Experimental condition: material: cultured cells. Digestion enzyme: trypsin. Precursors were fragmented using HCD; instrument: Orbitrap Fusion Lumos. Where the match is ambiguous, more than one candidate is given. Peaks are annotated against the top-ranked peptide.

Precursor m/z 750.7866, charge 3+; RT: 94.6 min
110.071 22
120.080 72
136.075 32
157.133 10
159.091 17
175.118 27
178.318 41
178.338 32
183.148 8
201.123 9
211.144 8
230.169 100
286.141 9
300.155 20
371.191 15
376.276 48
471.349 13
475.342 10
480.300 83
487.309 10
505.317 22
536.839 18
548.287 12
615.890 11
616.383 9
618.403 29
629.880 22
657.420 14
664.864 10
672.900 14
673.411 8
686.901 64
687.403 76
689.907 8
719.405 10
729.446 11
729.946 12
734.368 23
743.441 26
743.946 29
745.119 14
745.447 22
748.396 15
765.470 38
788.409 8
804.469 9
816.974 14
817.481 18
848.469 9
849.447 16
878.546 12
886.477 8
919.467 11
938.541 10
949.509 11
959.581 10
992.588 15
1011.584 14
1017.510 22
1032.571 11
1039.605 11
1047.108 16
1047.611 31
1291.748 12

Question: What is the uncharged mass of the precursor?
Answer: 2249.338 Da, which is the difference m/z − 1.00728 multiplied by 3.

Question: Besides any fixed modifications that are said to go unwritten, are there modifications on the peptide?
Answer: Yes, record a TMT 6/10/11-plex tag on the N-terminus, a TMT 6/10/11-plex tag on K4 and a TMT 6/10/11-plex tag on K13.

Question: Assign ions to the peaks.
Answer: 120.08 imm(F) | 159.09 imm(W) | 230.17 tag ion | 376.28 y1+ | 480.30 b5++ | 487.31 b3+ | 505.32 y2+ | 536.84 b6++ | 618.40 y3+ | 629.88 b7++ | 686.90 b8++ | 687.40 b8++ isotope | 743.44 b9++ | 743.95 b9++ isotope | 745.12 precursor-NH3+++ | 745.45 precursor-NH3+++ isotope | 765.47 y4+ | 816.97 b10++ | 817.48 b10++ isotope | 878.55 y5+ | 959.58 b5+ | 992.59 y6+ | 1291.75 y8+

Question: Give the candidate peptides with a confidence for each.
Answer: [TMT6plex]-SLGK[TMT6plex]DIWNIFLEK[TMT6plex] (prob. 0.99)

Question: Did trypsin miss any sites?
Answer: 1, on the C-terminal side of K4.

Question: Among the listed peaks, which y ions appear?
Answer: y1, y2, y3, y4, y5, y6 and y8.

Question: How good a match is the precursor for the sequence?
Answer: The error is -0.6 ppm, given a calculated m/z of 750.7870.

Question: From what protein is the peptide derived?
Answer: Rho guanine nucleotide exchange factor 11 (ARHGEF11, O15085), residues 359 to 371.